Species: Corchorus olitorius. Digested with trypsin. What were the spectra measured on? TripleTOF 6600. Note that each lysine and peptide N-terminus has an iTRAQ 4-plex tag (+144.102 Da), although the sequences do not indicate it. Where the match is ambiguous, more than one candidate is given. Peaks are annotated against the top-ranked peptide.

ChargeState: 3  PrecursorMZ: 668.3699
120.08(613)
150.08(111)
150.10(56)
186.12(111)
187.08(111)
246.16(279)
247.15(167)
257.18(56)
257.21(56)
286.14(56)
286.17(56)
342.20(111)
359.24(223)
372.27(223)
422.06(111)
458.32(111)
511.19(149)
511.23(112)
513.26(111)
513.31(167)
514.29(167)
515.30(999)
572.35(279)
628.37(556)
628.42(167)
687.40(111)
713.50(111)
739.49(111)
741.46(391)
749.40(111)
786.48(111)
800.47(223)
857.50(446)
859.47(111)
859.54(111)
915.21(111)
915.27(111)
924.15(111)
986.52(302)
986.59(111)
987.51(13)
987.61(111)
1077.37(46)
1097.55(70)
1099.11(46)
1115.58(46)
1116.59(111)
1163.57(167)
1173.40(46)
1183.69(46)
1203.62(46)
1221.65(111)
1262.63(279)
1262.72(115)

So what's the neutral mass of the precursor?
Neutral mass = 3 × (m/z − 1.00728) = 2002.088 Da.

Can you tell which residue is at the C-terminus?
R, that is, arginine.

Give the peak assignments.
120.08 imm. F; 187.08 internal EG; 246.16 y(2); 286.14 internal GLD; 342.20 y(3)-NH3; 359.24 y(3); 372.27 a(3); 458.32 y(4); 515.30 b(4); 572.35 y(5); 628.37 b(5); 687.40 y(6); 741.46 b(6); 800.47 y(7); 857.50 y(8); 986.52 y(9); 987.51 y(9) 13C; 1097.55 y(10)-H2O; 1115.58 y(10); 1203.62 b(10); 1262.63 y(11)

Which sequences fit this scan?
AALDLIFEEGLDNVIAR
Confidence: secure

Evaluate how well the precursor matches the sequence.
Theory gives m/z 668.3692; the error is then +1.1 ppm.